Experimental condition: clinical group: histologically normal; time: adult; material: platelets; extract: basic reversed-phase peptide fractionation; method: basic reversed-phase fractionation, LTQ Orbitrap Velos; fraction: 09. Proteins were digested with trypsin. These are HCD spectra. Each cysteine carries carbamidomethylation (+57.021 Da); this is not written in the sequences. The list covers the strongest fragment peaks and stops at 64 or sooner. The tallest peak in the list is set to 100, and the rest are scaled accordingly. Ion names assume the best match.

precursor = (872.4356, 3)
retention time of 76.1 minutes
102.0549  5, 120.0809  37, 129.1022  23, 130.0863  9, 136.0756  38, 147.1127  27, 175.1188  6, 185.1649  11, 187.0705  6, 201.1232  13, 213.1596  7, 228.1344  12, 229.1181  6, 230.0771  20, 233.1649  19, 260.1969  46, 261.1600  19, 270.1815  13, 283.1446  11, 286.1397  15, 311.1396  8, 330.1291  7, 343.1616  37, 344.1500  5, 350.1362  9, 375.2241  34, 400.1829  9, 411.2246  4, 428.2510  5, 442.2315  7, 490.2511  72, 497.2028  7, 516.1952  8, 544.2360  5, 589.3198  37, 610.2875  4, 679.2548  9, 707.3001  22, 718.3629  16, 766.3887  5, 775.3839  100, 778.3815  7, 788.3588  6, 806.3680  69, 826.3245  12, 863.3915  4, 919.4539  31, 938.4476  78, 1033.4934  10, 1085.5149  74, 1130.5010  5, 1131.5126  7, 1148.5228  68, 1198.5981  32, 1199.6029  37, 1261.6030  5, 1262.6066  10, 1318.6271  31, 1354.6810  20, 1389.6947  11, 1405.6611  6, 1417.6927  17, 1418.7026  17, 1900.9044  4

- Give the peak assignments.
  102.0549 a1 | 120.0809 immonium F | 129.1022 y1-H2O | 130.0863 y1-NH3 | 136.0756 immonium Y | 147.1127 y1 | 185.1649 int(VL-CO) | 187.0705 int(GE) | 201.1232 int(DI-CO) | 213.1596 int(VL) | 228.1344 int(LN) | 229.1181 int(DI) | 230.0771 int(ND) | 233.1649 int(IF-CO) | 260.1969 y2 | 261.1600 int(IF) | 270.1815 int(IGV) | 283.1446 int(FY-CO) | 286.1397 int(DIG) | 311.1396 int(FY) | 330.1291 int(VN(+0.98)D) | 343.1616 int(LND) | 350.1362 int(YGE) | 375.2241 y3 | 400.1829 int(NDIG) | 442.2315 int(VLND) | 490.2511 y4 | 497.2028 int(FYGE) | 544.2360 b4 | 589.3198 y5 | 707.3001 b5 | 718.3629 y6 | 775.3839 y7 | 788.3588 b6-H2O | 806.3680 b6 | 919.4539 b7 | 938.4476 y8 | 1033.4934 b8 | 1085.5149 y9 | 1130.5010 b9-H2O | 1131.5126 b9-H2O 13C | 1148.5228 b9 | 1198.5981 y10 | 1199.6029 y10 13C | 1261.6030 b10 | 1318.6271 b11 | 1354.6810 y12 | 1389.6947 a12 | 1417.6927 b12 | 1418.7026 b12 13C

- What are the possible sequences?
  1) EREEYVLNDIGVIFYGEVN(+0.98)DIK (confidence 99%)

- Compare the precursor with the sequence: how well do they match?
  By calculation the m/z is 872.4340, which means an error of +1.8 ppm.

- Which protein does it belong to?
  Coagulation factor XIII A chain (F13A1, P00488), residues 201 to 222.

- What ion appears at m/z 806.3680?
  The ion observed at m/z 806.3680 is b6. It represents the first 6 residues (EREEYV), charge 1+.

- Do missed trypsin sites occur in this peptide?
  Yes: after R2 (1 in all).